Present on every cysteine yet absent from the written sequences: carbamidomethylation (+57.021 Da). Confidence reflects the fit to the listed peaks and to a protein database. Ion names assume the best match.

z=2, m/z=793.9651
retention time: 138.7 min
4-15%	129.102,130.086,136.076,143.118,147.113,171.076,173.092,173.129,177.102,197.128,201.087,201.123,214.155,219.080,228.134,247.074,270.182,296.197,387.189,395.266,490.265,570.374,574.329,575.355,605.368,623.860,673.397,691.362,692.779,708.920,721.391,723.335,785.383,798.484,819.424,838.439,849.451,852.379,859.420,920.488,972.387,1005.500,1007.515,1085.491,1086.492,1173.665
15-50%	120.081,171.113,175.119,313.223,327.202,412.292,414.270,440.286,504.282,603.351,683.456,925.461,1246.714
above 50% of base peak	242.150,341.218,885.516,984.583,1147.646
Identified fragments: {"147.11": "y1 +K", "414.27": "y4 +PAV", "570.37": "y5 +R", "683.46": "y6 +I", "798.48": "y7 +D", "885.52": "y8 +S", "984.58": "y9 +V", "1147.65": "y10 +Y", "574.33": "y10(2+)", "1246.71": "y11 +V", "623.86": "y11(2+)", "673.40": "y12(2+) +V", "708.92": "y13(2+) +A", "171.11": "b2 +LG", "242.15": "b3 +A", "341.22": "b4 +V", "440.29": "b5 +V", "603.35": "b6 +Y", "1173.67": "b11", "129.10": "y1-18", "130.09": "y1-17", "143.12": "a2", "214.16": "a3", "313.22": "a4", "412.29": "a5", "575.36": "a6", "228.13": "internal GAV", "270.18": "internal AVV", "327.20": "internal GAVV", "136.08": "immonium Y"}
Proposed peptide: LGAVVYVSDIRPAVK [99%]
Modified residues: none
Precursor mass error: -2.2 ppm
Matched intensity: 68%
Bond coverage: 11 of 14
Measured neutral mass: 1585.916 Da

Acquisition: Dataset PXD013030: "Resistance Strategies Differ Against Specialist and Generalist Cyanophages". Conditions of this sample: organism: Synechococcus; treatment: uninfected. Protease for the digest: trypsin. MS instrument: Q Exactive | fragmentation: HCD.